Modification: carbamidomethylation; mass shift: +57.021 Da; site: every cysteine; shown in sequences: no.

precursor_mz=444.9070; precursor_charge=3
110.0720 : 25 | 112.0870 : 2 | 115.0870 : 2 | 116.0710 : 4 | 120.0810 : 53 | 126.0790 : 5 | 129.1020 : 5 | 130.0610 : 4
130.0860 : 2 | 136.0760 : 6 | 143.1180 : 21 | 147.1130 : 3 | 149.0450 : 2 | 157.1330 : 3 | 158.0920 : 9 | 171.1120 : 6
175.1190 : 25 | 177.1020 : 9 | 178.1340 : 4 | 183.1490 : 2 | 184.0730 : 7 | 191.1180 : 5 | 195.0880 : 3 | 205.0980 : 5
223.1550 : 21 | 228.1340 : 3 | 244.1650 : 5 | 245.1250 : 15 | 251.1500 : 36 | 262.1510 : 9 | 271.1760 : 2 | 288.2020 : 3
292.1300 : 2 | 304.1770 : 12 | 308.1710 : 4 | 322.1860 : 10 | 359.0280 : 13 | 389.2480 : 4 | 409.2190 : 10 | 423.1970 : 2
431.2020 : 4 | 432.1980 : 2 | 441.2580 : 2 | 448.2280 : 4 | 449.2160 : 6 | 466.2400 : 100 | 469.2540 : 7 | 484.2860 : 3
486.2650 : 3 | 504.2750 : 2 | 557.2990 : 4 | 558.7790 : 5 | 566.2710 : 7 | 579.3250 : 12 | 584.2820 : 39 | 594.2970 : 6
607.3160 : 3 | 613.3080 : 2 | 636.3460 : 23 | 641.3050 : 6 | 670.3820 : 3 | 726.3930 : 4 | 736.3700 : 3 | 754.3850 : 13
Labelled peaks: 175.1190: y1+ +R, 262.1510: y2+ +S, 409.2190: y3+ +F, 466.2400: y4+ +G, 579.3250: y5+ +I, 636.3460: y6+ +G, 251.1500: b2+ +HL, 126.0790: b2++, 322.1860: b3+ +A, 469.2540: b4+ +F, 584.2820: b5+ +D, 754.3850: b7+ +LG, 158.0920: y1-NH3+, 245.1250: y2-NH3+, 448.2280: y4-H2O+, 449.2160: y4-NH3+, 304.1770: b3-H2O+, 566.2710: b5-H2O+, 736.3700: b7-H2O+, 223.1550: a2+, 441.2580: a4+, 726.3930: a7+, 143.1180: int. LG-CO, 171.1120: int. LG, 177.1020: int. GF-CO, 205.0980: int. GF, 228.1340: int. GIG, 292.1300: int. GFS, 110.0720: Imm-H, 112.0870: Imm-R-NH3, 120.0810: Imm-F
Proposed peptide: HLAFDLGIGFSR (99%)
Modifications: none
Formula: C62H93N17O16
Calculated mass: 1331.6986 Da
Explained intensity: 80%
Cleavages seen: 10 of 11
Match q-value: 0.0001
Protein: Succinate dehydrogenase cytochrome b560 subunit (tca-11, Q7S1S2)
Order not shown by the fragments: H1-L2

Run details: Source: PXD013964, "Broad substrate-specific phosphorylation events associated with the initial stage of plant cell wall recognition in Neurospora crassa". In terms of species, the sample is from Neurospora crassa. Sample details: strain: FGSC 2489; genotype: wild type; medium: Vogel's salts, pre-grown on 2% sucrose; treatment: glucomannodextrins; dose: 2 mM; time: 2 minute. Protease: trypsin. Instrument | Q Exactive.